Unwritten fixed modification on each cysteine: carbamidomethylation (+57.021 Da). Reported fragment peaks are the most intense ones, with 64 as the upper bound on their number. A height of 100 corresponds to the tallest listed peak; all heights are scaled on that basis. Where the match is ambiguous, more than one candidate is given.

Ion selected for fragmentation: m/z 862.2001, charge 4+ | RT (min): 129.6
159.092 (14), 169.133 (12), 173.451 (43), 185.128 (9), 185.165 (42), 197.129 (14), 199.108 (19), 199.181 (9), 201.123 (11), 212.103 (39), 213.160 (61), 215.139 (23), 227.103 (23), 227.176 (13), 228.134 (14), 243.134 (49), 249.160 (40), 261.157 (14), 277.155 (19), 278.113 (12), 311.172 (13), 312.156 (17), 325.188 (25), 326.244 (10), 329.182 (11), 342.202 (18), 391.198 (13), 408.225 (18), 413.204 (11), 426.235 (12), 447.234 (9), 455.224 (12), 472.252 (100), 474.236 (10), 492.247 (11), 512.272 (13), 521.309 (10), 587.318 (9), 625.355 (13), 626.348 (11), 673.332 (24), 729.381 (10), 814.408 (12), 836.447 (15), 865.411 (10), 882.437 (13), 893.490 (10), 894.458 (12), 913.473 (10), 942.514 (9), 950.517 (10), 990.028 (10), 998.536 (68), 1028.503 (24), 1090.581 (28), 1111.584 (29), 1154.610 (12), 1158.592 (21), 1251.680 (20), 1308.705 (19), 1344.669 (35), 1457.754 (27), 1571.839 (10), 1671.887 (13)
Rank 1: YLNTLYNLGTAPEPNLTILWSERLPENWK (90%)
PTMs: none; Formula: C160H241N39O46; Theoretical neutral mass: 3444.7718 Da; Error: -0.1 ppm; Share of listed intensity explained: 37%; Backbone bonds with an ion: 13 of 28; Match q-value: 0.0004; From protein: Formate acetyltransferase (pflB, D5RDZ7); Protein's organism: Fusobacterium nucleatum; Observed mass: 3444.771 Da; Residues the ladder does not order: Y1-L2, L5-N7, L8-A11, P12-E13, P14-L16, T17-I18, S21-E22, R23-L24, P25-E26, N27-K29
Annotated peaks:
159.092 14 W immonium
169.133 12 unassigned
173.451 43 unassigned
185.128 9 unassigned
185.165 42 unassigned
197.129 14 unassigned
199.108 19 unassigned
199.181 9 unassigned
201.123 11 unassigned
212.103 39 unassigned
213.160 61 unassigned
215.139 23 unassigned
227.103 23 unassigned
227.176 13 unassigned
228.134 14 unassigned
243.134 49 unassigned
249.160 40 a2
261.157 14 unassigned
277.155 19 b2
278.113 12 unassigned
311.172 13 internal LNT-H2O
312.156 17 unassigned
325.188 25 internal PNL
326.244 10 unassigned
329.182 11 internal LNT
342.202 18 unassigned
391.198 13 b3
408.225 18 unassigned
413.204 11 unassigned
426.235 12 internal PNLT
447.234 9 y3
455.224 12 unassigned
472.252 100 unassigned
474.236 10 b4-H2O
492.247 11 b4
512.272 13 unassigned
521.309 10 unassigned
587.318 9 b5-H2O
625.355 13 unassigned
626.348 11 unassigned
673.332 24 y5
729.381 10 y11++
814.408 12 unassigned
836.447 15 y13++
865.411 10 b7-NH3
882.437 13 b7
893.490 10 unassigned
894.458 12 unassigned
913.473 10 unassigned
942.514 9 y7
950.517 10 unassigned
990.028 10 y16-NH3++
998.536 68 y16++
1028.503 24 unassigned
1090.581 28 unassigned
1111.584 29 y18++
1154.610 12 unassigned
1158.592 21 y9
1251.680 20 unassigned
1308.705 19 unassigned
1344.669 35 y10
1457.754 27 y11
1571.839 10 unassigned
1671.887 13 y13

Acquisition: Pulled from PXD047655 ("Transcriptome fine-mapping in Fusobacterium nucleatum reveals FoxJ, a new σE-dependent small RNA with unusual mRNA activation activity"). Species of origin: Fusobacterium nucleatum subsp. nucleatum ATCC 23726. Experimental condition: strain: ATCC 23726; material: cells; genome: NZ_CP028109.1. Peptides were produced with trypsin as the protease. Spectra were recorded on Orbitrap Fusion using HCD fragmentation.